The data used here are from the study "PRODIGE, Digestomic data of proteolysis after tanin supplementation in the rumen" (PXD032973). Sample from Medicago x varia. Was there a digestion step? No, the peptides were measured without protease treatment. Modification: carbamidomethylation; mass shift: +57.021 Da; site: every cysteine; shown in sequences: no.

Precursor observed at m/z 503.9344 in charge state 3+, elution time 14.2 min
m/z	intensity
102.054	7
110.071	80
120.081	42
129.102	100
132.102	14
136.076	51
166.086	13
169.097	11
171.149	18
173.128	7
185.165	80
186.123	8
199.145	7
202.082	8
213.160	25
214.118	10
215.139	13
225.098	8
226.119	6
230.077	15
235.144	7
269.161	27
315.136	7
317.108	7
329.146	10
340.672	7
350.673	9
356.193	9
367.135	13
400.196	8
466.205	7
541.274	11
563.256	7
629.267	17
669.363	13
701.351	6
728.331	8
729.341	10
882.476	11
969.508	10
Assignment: IVVNDSGGVKNASHL
Estimated probability: 90%
PTMs: none
Monoisotopic mass: 1508.7947 Da
Precursor error: -8.8 ppm
Matched intensity: 51%
Bonds covered: 10 of 14
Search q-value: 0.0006
Neutral mass: 1508.781 Da
Residues the ladder does not order: I1-V2, N4-D5, G7-V9
What each peak is: 110.071 is imm H; 132.102 is y_1; 171.149 is VV-CO internal; 185.165 is a_2; 199.145 is VV internal; 202.082 is SGG internal; 213.160 is b_2; 214.118 is y_4^2; 225.098 is SH internal; 230.077 is ND internal; 269.161 is y_2; 317.108 is NDS internal; 329.146 is VND internal; 356.193 is y_3; 400.196 is y_12^3; 541.274 is y_5; 669.363 is y_6; 882.476 is y_9; 969.508 is y_10